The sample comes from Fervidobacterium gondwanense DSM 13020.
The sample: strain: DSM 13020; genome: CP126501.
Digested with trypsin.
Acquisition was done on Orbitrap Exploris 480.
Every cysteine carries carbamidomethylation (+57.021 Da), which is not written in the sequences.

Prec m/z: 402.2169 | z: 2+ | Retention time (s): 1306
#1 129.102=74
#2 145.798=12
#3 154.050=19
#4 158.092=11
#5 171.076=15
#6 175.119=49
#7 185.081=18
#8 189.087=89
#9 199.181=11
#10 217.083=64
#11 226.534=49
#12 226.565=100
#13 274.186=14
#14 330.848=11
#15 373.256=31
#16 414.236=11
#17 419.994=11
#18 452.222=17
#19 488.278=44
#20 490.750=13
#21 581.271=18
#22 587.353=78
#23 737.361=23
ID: SEVDVVR
Estimated confidence: confident
PTMs: none; Molecular formula: C33H58N10O13; Calculated mass: 802.4185 Da; Cleavages seen: 5 of 6; Source protein: Probable glycine dehydrogenase (decarboxylating) subunit 2 (gcvPB, A0A1M7SHY2); Residues: 44-50; Species: Fervidobacterium gondwanense; Measured neutral mass: 802.419 Da
Annotation: 158.092 y1-NH3, 175.119 y1, 189.087 a2, 217.083 b2, 274.186 y2, 373.256 y3, 488.278 y4, 587.353 y5